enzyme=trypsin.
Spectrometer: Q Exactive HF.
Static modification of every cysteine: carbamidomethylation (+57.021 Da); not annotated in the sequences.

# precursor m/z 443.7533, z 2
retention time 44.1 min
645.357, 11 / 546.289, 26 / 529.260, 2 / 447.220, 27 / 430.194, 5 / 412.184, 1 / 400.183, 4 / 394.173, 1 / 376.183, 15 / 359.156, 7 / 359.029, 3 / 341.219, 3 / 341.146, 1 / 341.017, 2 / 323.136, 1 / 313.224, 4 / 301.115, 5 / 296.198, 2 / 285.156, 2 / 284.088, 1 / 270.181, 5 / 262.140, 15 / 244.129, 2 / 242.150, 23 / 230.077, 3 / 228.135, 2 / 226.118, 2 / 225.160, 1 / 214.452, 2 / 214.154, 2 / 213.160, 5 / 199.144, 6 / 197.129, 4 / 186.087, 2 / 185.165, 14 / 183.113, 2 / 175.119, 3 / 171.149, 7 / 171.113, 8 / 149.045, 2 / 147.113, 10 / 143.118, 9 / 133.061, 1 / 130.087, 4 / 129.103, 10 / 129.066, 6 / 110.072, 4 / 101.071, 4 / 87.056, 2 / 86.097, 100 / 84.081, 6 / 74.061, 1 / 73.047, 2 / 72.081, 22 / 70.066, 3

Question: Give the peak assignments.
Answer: {"immonium L/I": 86.10, "y(4)": 447.22, "y(5)": 546.29, "b(3)": 242.15, "immonium V": 72.08, "y(3)": 376.18, "y(2)": 262.14, "int. LV-CO": 185.17, "y(6)": 645.36, "y(1)": 147.11, "y(1)-H2O": 129.10, "int. GL-CO": 143.12, "int. GL": 171.11, "y(3)-NH3": 359.16, "int. VV-CO": 171.15, "immonium K-NH3": 84.08, "b(2)": 129.07, "int. VV": 199.14, "int. GLV": 270.18, "y(4)-NH3": 430.19, "int. LV": 213.16, "int. AND": 301.12, "a(2)": 101.07, "int. VAND": 400.18, "a(4)": 313.22, "y(1)-NH3": 130.09, "int. ND": 230.08, "b(4)": 341.22, "int. AN": 186.09, "y(2)-H2O": 244.13, "int. VAN": 285.16, "a(3)": 214.15, "immonium N": 87.06, "y(5)-NH3": 529.26}

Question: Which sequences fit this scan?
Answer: AGLVVANDK
Conf.: very high

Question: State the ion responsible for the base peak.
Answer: m/z 86.097 is identified as immonium L/I, representing the immonium ion of leucine or isoleucine.